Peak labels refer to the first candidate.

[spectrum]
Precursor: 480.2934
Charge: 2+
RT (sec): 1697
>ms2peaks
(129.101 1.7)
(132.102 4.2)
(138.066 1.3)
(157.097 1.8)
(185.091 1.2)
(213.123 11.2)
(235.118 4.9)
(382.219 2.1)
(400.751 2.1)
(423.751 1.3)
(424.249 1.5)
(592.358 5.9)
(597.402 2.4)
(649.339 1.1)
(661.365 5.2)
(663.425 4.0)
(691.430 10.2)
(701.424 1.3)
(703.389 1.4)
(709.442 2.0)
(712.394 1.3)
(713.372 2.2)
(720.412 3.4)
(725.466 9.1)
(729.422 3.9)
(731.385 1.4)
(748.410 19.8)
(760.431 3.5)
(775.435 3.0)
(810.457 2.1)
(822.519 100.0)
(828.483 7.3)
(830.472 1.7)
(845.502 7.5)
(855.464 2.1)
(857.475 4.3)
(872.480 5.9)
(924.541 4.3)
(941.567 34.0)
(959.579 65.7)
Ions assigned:
* 132.102 = y1
* 597.402 = y5
* 725.466 = y6
* 822.519 = y7
* 235.118 = b2
* 729.422 = b6
* 828.483 = b7
* 712.394 = b6-NH3
* 701.424 = a6
* 959.579 = precursor
* 382.219 = internal-PQR
* 592.358 = internal-PQRPL
Likeliest peptide: HPQRPLVL [99%]
Modifications: none | Error: +1.1 ppm | Intensity explained: 60% | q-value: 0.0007 | Stretches of unproven order: R4-L6

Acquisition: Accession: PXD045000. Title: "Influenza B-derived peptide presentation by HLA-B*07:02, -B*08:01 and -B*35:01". In terms of species, the sample is from Homo sapiens. The sample: strain: C1R.B*07:02; material: B-lymphoblastoid cells; genotype: transfected with HLA-B*07:02; treatment: uninfected; extract: HLA class I peptides immunopurified with W6/32 antibody; fraction: pool 7. Data were acquired on peptides that had not been treated with a protease. These spectra were measured on Q Exactive.